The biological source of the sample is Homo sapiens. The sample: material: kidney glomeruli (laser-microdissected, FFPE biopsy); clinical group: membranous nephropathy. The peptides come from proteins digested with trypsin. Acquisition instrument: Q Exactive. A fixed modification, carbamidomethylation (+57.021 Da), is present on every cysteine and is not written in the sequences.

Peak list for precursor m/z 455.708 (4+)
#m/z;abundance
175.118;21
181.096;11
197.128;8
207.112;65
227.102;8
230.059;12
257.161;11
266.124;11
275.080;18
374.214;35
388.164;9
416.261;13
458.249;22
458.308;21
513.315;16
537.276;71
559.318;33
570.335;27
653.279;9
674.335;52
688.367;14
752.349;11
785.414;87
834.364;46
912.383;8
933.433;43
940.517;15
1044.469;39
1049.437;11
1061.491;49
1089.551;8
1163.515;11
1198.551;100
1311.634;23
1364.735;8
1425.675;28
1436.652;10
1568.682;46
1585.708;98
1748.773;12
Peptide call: AYCNIHQVCHYAQR [99%]
PTMs: only the fixed ones
Formula: C77H114N26O22S2
Bonds covered: 12 of 13
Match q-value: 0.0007
From protein: Collagen alpha-4(IV) chain (COL4A4, P53420)
Residues: 1523-1536
Species: Homo sapiens
Observed mass: 1818.803 Da
Residues whose order the peaks leave open: A12-Q13
Identified fragments: y1 (175.118) | y3 (374.214) | y4 (537.276) | y5 (674.335) | y6 (834.364) | y7 (933.433) | y8 (1061.491) | y9 (1198.551) | y10 (1311.634) | y11 (1425.675) | y12 (1585.708) | y13 (1748.773) | y8-NH3 (1044.469) | y12-NH3 (1568.682) | a2 (207.112) | internal-HQ (266.124) | internal-CN (275.080) | internal-CNI (388.164)